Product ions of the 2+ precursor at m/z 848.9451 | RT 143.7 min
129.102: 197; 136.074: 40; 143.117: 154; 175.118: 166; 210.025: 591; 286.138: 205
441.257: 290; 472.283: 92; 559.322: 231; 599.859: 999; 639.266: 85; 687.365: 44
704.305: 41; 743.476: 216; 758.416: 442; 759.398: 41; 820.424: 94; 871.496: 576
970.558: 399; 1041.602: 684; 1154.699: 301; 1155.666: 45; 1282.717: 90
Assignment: NGDQQLAVLAQSPSLR (65%) / NGDQQIAVLAQSPSLR (25%)
These differ only by I and L, which have the same mass.
Annotated peaks, assuming the first: y1 (175.12), y4 (472.28), y5 (559.32), b6-NH3 (639.27), y6 (687.37), y7 (758.42), y8 (871.50), y9 (970.56), y10 (1041.60), y11 (1154.70)

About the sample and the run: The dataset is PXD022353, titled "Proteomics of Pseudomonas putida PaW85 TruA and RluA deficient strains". Material from Pseudomonas putida KT2440 was analysed. Recorded for this sample: strain: PaW85 (KT2440 isogenic); material: whole cells; genotype: wild type; medium: M9 glucose + casamino acids; time: mid-log phase. The digestion used trypsin. These spectra were measured on LTQ Orbitrap XL.